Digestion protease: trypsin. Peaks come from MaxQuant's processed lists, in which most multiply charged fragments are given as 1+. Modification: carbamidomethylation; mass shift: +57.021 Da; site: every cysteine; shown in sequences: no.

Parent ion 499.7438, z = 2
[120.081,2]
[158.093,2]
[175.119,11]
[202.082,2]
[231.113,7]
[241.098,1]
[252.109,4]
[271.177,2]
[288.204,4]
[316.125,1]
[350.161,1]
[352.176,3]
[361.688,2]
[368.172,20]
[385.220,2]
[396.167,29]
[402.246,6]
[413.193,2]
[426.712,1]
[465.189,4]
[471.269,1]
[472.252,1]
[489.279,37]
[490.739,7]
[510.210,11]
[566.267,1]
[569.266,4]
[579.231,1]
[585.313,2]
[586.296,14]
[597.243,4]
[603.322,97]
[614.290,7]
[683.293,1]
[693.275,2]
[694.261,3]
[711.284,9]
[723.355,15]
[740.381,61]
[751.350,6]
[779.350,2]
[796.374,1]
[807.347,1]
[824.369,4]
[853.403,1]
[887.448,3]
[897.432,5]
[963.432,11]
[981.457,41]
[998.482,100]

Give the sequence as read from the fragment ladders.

The 2+ precursor at m/z 499.7438 corresponds to a neutral mass of 997.473 Da.

y ions: C-terminus first, starting mass water plus a proton (19.018):
y1 175.119: +156.101 = R
y2 288.204: +113.085 = L/I
y3 402.246: +114.042 = N
y4 489.279: +87.033 = S
y5 603.322: +114.043 = N
y6 740.381: +137.059 = H
y7 887.448: +147.067 = F
What is left from the last y ion to MH+: 111.03 = an open gap

From the N-terminus, the b series, with one proton (1.007) as its origin:
b ion 396.167: +395.160 = an open gap
b ion 510.210: +114.043 = N
b ion 597.243: +87.033 = S
b ion 711.284: +114.041 = N
b ion 824.369: +113.085 = L/I
Final b -> MH+ less water: 156.10 = R

That gives [gap 111.03]FHNSNLR; these steps do not settle the rest. L = Leu or Ile.

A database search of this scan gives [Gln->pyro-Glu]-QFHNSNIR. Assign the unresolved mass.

The gap of 111.03 is [Gln->pyro-Glu]-Q, calculated 111.032.
Peptide mass: 997.473 Da (calculated).

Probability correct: 0.99
Annotation: 120.081 immonium F, 158.093 y1-NH3, 175.119 y1, 202.082 int(NS), 231.113 a2, 241.098 b2-H2O, 252.109 int(HN), 271.177 y2-NH3, 288.204 y2, 316.125 int(NSN), 361.688 y6-H2O(2+), 368.172 a3, 385.220 y3-NH3, 396.167 b3, 402.246 y3, 471.269 y4-H2O, 472.252 y4-NH3, 489.279 y4, 490.739 p-H2O(2+), 510.210 b4, 579.231 b5-H2O, 585.313 y5-H2O, 586.296 y5-NH3, 597.243 b5, 603.322 y5, 683.293 a6, 693.275 b6-H2O, 694.261 b6-NH3, 711.284 b6, 723.355 y6-NH3, 740.381 y6, 796.374 a7, 807.347 b7-NH3, 824.369 b7, 887.448 y7, 998.482 p